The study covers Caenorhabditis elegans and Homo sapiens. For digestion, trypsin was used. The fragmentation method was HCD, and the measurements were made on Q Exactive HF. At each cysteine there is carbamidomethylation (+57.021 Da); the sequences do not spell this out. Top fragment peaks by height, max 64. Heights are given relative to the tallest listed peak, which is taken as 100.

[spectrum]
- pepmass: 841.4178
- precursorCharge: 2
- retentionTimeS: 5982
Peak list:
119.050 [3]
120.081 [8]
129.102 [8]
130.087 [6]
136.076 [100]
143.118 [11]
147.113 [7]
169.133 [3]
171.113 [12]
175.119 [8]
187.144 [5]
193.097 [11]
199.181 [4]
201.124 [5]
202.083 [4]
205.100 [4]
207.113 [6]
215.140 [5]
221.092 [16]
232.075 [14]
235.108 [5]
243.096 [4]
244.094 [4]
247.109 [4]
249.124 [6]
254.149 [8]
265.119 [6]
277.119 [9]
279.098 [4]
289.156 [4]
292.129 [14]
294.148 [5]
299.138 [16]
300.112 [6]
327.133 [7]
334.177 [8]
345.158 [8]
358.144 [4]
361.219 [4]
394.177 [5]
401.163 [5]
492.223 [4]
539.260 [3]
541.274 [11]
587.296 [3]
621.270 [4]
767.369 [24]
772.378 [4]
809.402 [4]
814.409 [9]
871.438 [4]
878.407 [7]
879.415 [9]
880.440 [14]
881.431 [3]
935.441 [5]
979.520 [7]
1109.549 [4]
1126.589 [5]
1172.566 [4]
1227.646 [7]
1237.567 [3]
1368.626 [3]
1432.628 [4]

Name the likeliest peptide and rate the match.
GYAYTFVLPEHQEK [99%]

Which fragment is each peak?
{"imm F": 120.081, "y1-H2O": 129.102, "y1-NH3": 130.087, "imm Y": 136.076, "y1": 147.113, "a2": 193.097, "int YA-CO": 207.113, "b2": 221.092, "int YA": 235.108, "int YT-H2O": 247.109, "int TF": 249.124, "int YT": 265.119, "b3": 292.129, "int PEHQ": 492.223, "y4": 541.274, "y6": 767.369, "y7": 880.440, "y8": 979.520, "y9-NH3": 1109.549, "y9": 1126.589, "y10": 1227.646}

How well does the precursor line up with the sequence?
The deviation from the calculated m/z of 841.4147 is +3.7 ppm.

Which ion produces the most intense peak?
It is imm Y at m/z 136.076: the immonium ion of tyrosine.

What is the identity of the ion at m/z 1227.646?
Identity of m/z 1227.646: y10 - the last 10 residues (TFVLPEHQEK), charge 1+.

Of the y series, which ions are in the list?
y1, y4, y6, y7, y8, y9 and y10.